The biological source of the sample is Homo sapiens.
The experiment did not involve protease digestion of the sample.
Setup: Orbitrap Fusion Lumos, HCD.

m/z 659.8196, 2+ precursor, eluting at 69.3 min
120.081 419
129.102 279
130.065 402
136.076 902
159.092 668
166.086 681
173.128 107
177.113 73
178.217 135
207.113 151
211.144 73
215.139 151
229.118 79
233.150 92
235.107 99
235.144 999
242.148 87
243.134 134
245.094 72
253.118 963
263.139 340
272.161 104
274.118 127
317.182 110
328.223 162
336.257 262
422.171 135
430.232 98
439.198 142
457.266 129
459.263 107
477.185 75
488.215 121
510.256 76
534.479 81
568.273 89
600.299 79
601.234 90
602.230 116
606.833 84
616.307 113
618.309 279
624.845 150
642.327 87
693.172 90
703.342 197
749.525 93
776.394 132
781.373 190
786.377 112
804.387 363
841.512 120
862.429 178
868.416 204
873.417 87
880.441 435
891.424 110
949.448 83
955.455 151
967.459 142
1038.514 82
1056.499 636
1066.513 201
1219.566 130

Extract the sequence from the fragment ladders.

The precursor m/z of 659.8196 at charge 2+ translates to a neutral mass of 1317.625 Da.

y ladder from the C-terminus, baseline water + proton = 19.018:
y1 166.086: +147.068 = F
y2 253.118: +87.032 = S
y3 439.198: +186.080 = W
y? 868.416: +429.218 = unidentified residues
y? 955.455: +87.039 = S
y? 1056.499: +101.044 = T
y? 1219.566: +163.067 = Y
Beyond the last y ion, up to the whole peptide (MH+): 99.07 = V

With a proton (1.007) as the starting point, the b ladder from the N-terminus reads:
b2 263.139: +262.132 = a gap, perhaps V + Y
b? 781.373: +518.234 = unidentified residues
b? 880.441: +99.068 = V
b? 1066.513: +186.072 = W
Step from the last b ion to MH+ less water: 234.11 = a gap, perhaps A + Y, or F + S, or H + P

b 781.373 plus y 868.416 differs from the neutral mass plus two protons by 330.15 = unidentified residues

The steps fix VYTS<gap 330.15>VWSF, where a mass stands for residues that they leave open.

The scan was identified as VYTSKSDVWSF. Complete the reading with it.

330.15: KSD, 330.154 by calculation
Whole peptide: calculated 1317.624 Da, measured 1317.625.

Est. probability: 99%
Annotation: immonium F (120.081), immonium Y (136.076), immonium W (159.092), y1 (166.086), y2-H2O (235.107), a2 (235.144), y2 (253.118), b2 (263.139), WS internal (274.118), TSK internal (317.182), KSDV internal (430.232), y3 (439.198), SDVW internal (488.215), b10-H2O 2+ (568.273), b7 (781.373), b8-H2O (862.429), y7 (868.416), b8 (880.441), y8 (955.455), y9 (1056.499), b9 (1066.513), y10 (1219.566)